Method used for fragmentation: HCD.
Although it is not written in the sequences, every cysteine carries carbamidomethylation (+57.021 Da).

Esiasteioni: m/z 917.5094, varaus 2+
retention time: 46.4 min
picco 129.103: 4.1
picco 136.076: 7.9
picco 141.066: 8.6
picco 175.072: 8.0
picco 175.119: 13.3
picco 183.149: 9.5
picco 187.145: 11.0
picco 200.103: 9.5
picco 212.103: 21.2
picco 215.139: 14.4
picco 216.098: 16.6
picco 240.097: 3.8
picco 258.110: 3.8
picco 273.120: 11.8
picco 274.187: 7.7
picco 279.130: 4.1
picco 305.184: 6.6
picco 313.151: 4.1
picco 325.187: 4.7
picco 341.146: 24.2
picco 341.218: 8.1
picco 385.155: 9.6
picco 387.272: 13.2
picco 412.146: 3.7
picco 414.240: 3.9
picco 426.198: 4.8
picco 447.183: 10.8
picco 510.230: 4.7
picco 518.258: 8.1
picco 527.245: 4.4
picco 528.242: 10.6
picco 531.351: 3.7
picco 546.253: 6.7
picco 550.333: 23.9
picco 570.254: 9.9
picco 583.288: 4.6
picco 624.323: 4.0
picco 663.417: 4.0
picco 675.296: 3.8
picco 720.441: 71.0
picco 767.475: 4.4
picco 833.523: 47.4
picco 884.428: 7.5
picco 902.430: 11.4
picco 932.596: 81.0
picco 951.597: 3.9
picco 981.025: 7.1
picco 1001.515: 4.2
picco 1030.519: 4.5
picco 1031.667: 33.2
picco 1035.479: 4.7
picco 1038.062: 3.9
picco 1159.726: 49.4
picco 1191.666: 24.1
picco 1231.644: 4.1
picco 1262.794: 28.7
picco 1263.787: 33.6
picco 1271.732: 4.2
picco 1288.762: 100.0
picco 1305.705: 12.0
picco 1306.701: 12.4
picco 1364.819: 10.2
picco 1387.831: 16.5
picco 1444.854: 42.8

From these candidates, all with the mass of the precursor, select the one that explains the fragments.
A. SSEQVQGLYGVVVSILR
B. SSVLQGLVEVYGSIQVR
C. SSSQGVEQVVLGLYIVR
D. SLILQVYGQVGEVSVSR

The answer is SSSQGVEQVVLGLYIVR, option C. Matched b and y ion counts: 2 for A, 3 for B, 18 for C and 1 for D.

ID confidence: 99%
Assigned peaks: 136.076: imm(Y), 175.072: b2, 175.119: y1, 216.098: internal-SQ, 240.097: internal-EQ-H2O, 258.110: internal-EQ, 273.120: internal-SQG, 274.187: y2, 387.272: y3, 447.183: b5, 518.258: a6, 528.242: b6-H2O, 546.253: b6, 550.333: y4, 663.417: y5, 675.296: b7, 720.441: y6, 833.523: y7, 902.430: b9, 932.596: y8, 1031.667: y9, 1159.726: y10, 1271.732: y11-NH3, 1288.762: y11, 1387.831: y12, 1444.854: y13